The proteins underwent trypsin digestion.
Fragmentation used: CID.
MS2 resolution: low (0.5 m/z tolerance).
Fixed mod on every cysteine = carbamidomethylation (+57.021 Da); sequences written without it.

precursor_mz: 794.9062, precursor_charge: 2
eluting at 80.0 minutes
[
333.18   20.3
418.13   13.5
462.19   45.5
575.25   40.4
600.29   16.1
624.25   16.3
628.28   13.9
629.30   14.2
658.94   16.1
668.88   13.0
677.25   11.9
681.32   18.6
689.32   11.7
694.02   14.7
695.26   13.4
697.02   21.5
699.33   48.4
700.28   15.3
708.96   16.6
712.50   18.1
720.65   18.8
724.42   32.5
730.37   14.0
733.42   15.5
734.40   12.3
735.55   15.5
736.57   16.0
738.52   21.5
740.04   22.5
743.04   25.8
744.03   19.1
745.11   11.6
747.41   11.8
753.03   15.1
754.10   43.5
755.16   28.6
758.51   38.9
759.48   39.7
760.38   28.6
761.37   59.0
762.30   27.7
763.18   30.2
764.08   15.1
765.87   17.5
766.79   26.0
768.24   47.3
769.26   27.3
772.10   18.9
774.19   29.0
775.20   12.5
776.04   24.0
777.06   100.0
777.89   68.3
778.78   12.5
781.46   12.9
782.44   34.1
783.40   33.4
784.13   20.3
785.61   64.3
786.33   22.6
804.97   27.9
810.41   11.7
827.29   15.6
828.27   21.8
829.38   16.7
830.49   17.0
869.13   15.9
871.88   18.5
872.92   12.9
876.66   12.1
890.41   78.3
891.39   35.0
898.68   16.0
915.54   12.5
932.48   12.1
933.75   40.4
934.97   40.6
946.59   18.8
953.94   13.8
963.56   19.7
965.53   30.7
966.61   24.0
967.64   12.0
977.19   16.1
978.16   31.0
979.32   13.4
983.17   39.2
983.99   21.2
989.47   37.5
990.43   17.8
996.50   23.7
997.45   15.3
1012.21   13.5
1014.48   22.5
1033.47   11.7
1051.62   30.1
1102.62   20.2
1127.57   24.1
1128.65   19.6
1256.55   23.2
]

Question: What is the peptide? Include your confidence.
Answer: EDLELVESVLESAR (prob. 99%)

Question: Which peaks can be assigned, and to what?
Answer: {"y3": 333.18, "y4": 462.19, "y5": 575.25, "b5": 600.29, "b6-H2O": 681.32, "b6": 699.33, "b6 13C": 700.28, "y13++": 730.37, "y7": 761.37, "y7 13C": 762.30, "precursor-H2O++": 785.61, "b7": 828.27, "y8": 890.41, "y8 13C": 891.39, "y9": 989.47, "y9 13C": 990.43, "b9": 1014.48, "y10": 1102.62, "b10": 1127.57, "b10 13C": 1128.65, "b11": 1256.55}

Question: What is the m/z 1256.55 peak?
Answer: The ion observed at m/z 1256.55 is b11. It represents the first 11 residues (EDLELVESVLE), charge 1+.